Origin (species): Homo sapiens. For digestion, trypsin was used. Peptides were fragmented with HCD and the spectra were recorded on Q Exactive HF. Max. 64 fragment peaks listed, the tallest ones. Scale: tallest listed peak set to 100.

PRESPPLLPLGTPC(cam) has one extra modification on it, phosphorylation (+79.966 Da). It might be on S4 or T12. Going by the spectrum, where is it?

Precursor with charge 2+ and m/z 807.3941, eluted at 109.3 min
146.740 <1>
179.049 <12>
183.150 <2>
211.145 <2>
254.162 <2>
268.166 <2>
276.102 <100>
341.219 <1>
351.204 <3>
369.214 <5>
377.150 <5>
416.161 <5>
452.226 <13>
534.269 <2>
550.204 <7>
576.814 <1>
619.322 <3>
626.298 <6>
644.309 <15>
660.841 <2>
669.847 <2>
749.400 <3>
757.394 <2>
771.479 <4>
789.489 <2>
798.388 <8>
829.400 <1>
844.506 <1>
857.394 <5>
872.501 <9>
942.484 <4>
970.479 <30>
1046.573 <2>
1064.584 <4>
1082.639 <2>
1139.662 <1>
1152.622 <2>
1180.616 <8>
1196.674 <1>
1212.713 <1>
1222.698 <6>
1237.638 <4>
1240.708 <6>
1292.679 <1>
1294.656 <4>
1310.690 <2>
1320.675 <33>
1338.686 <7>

Site assignment: S4 (PRES(ph)PPLLPLGTPC(cam)). Compatible with y6 at 644.309, b8 at 970.479 and b10 at 1180.616: S4. Not compatible: T12.

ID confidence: secure
Ion assignments: 179.05 y1; 183.15 internal PL-CO; 211.15 internal PL; 254.16 b2; 268.17 internal PLG; 276.10 y2; 369.21 internal PLGT; 377.15 y3; 416.16 y4-H2O; 452.23 b4-H3PO4; 534.27 b9++; 550.20 b4; 619.32 b11++; 626.30 y6-H2O; 644.31 y6; 660.84 b12-H2O++; 669.85 b12++; 757.39 y7; 798.39 prec-H2O++; 829.40 a7; 857.39 b7; 872.50 b8-H3PO4; 942.48 a8; 970.48 b8; 1046.57 y10-H2O; 1064.58 y10; 1082.64 b10-H3PO4; 1139.66 b11-H3PO4; 1152.62 a10; 1180.62 b10; 1237.64 b11; 1240.71 b12-H3PO4; 1310.69 a12; 1320.68 b12-H2O; 1338.69 b12